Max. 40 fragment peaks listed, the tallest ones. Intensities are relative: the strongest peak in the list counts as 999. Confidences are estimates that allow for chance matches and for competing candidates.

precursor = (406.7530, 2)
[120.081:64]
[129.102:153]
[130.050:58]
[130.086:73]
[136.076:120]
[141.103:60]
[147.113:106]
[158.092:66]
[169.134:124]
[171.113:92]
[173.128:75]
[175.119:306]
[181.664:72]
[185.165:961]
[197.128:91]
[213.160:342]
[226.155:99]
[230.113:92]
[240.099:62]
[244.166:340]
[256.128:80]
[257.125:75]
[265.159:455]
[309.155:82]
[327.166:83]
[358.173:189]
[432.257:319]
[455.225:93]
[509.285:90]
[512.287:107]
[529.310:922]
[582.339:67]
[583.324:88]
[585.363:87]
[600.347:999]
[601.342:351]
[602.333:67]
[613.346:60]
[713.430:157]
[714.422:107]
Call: VIAPGTVR (secure)
Mods: none
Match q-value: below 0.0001
Organism: Mycobacterium tuberculosis
Neutral mass: 811.491 Da
Stretches of unproven order: G5-V7
Fragment annotation: 158.092 [y1-NH3], 175.119 [y1], 185.165 [a2], 213.160 [b2], 256.128 [int PGT], 265.159 [y5²⁺], 327.166 [int APGT], 432.257 [y4], 512.287 [y5-NH3], 529.310 [y5], 582.339 [y6-H2O], 583.324 [y6-NH3], 600.347 [y6], 713.430 [y7]

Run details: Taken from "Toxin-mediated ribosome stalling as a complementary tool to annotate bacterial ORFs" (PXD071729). Sample: Mycobacterium tuberculosis H37Rv. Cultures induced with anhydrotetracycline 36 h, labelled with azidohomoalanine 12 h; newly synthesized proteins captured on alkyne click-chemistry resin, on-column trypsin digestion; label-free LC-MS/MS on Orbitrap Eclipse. The peptides come from proteins digested with trypsin. These spectra were measured on Orbitrap Eclipse.